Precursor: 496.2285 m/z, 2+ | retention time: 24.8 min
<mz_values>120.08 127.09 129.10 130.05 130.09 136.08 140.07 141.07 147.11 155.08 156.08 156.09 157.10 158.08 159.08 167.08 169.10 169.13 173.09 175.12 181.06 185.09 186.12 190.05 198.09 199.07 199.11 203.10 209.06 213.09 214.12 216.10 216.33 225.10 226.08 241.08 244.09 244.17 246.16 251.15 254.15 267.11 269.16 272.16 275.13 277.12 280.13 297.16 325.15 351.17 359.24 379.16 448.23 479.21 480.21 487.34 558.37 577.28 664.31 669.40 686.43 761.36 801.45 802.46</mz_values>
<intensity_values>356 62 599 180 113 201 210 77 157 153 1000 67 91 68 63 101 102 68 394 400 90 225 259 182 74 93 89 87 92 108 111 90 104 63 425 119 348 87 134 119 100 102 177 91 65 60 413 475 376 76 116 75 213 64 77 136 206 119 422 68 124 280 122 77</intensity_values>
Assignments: y1 = 175.12; a2 = 203.10; b2-H2O = 213.09; y2 = 246.16; y4 = 448.23; y5 = 577.28; y6 = 664.31; y7 = 761.36
Proposed peptide: ETPSEAMAR
Assignment confidence: high
Next best: none
Theoretical neutral mass: 990.4440 Da
Mass error: -1.6 ppm
Explained intensity: 15%
Bond coverage: 6 of 8
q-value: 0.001

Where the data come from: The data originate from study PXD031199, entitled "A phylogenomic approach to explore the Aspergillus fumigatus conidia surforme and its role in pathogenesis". The sample: material: conidial surface peptides (trypsin shaving); medium: potato dextrose agar. Protease used: trypsin. Which instrument? Q Exactive HF.